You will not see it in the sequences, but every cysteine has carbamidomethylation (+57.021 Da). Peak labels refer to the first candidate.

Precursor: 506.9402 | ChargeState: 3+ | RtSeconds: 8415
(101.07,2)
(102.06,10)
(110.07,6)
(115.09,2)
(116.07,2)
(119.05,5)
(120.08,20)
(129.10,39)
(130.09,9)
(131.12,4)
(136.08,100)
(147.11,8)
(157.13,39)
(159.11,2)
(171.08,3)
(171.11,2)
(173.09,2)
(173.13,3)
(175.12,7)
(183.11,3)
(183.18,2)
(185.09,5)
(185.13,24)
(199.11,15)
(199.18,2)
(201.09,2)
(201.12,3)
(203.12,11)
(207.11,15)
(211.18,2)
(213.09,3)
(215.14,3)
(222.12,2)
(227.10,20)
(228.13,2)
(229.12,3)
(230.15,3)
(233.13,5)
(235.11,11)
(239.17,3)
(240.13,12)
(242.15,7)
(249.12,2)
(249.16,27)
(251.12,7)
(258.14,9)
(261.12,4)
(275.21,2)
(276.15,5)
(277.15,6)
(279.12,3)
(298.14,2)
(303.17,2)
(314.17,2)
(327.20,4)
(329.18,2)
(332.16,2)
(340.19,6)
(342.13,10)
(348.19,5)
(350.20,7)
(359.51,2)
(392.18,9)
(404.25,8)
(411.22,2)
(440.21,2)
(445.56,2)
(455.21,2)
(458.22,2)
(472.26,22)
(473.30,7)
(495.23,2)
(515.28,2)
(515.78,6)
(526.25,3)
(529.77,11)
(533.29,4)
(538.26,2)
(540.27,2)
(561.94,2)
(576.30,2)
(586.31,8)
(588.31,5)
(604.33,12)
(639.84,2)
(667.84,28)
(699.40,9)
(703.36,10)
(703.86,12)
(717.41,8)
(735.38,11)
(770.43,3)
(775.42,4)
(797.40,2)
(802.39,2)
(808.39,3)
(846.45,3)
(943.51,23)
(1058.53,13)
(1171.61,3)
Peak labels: 136.08 is Y immonium, 129.10 is y1-H2O+, 157.13 is a2+, 667.84 is y11++, 249.16 is internal YI-CO, 185.13 is b2+, 943.51 is y8+, 472.26 is y8++, 227.10 is internal PE, 199.11 is internal PE-CO, 207.11 is internal AY-CO, 1058.53 is y9+, 604.33 is y5+, 703.86 is y12++ isotope, 529.77 is y9++, 235.11 is internal AY, 102.06 is E immonium, 703.36 is y12++, 342.13 is internal DPE, 699.40 is y6-H2O+, 130.09 is y1-NH3+, 258.14 is y2-H2O+, 392.18 is internal YID, 586.31 is y10++, 404.25 is y3+, 147.11 is y1+, 717.41 is y6+, 350.20 is y6-H2O++, 277.15 is internal YI, 340.19 is internal PEI, 185.09 is internal DP-CO, 348.19 is b3+, 276.15 is y2+, 533.29 is y4+, 846.45 is y7+, 213.09 is internal DP, 229.12 is internal ID, 201.12 is internal ID-CO, 1171.61 is y10+, 802.39 is b7+, 411.22 is internal PEIA, 329.18 is internal AEK, 314.17 is internal EIA, 201.09 is internal AE, 458.22 is internal AEKE, 540.27 is internal PEIAE, 515.28 is y4-H2O+, 455.21 is internal IDPE, 576.30 is b5+, 445.56 is y11+++, 173.09 is internal AE-CO
Candidates:
1) LAYIDPEIAEKEK: 0.99
Modified residues: none
Precursor error: +0.7 ppm
Backbone bonds with an ion: 12 of 12
Protein match: Stress-induced-phosphoprotein 1 (bma-sti-1, A0A0J9Y4X1)
Taxon: Brugia malayi

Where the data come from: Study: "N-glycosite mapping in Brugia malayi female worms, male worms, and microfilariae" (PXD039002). Sample from Brugia malayi. Recorded for this sample: material: whole worms; time: adult male; treatment: PNGase F deglycosylation in 18O water; extract: total tryptic peptides (no enrichment). Digestion of the proteins employed trypsin. Instrument used: Q Exactive.